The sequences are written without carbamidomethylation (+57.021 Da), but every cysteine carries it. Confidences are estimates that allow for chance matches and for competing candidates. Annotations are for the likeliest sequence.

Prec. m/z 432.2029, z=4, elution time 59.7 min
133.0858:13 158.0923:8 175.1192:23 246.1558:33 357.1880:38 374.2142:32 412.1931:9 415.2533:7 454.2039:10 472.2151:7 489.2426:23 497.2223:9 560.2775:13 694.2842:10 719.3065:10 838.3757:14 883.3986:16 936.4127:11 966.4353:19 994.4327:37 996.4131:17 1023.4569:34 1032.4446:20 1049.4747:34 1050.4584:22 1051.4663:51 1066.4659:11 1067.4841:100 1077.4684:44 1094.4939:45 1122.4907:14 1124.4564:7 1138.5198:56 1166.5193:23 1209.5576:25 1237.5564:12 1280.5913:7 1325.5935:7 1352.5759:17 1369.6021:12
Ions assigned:
y(1) +R	175.1192
y(2) +A	246.1558
y(3) +Q	374.2142
y(4) +D	489.2426
y(5) +A	560.2775
b(7)	719.3065
b(9) +FQ	994.4327
b(11) +TA	1166.5193
b(12) +A	1237.5564
b(13) +D	1352.5759
y(1)-17	158.0923
y(3)-17	357.1880
y(4)-17	472.2151
b(10)-18	1077.4684
a(9)	966.4353
a(11)	1138.5198
a(12)	1209.5576
Shortlist:
1) GGLEPINFQTAADQAR + a calcium ion in place of two protons (+37.947 Da) (site open) (confidence 40%)
2) something unlisted (confidence 60%)

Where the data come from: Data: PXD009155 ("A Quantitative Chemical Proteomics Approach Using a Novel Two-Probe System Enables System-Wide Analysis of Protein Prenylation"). The study's record names Homo sapiens and Mus musculus. Protease: trypsin. The instrument in this experiment was Q Exactive.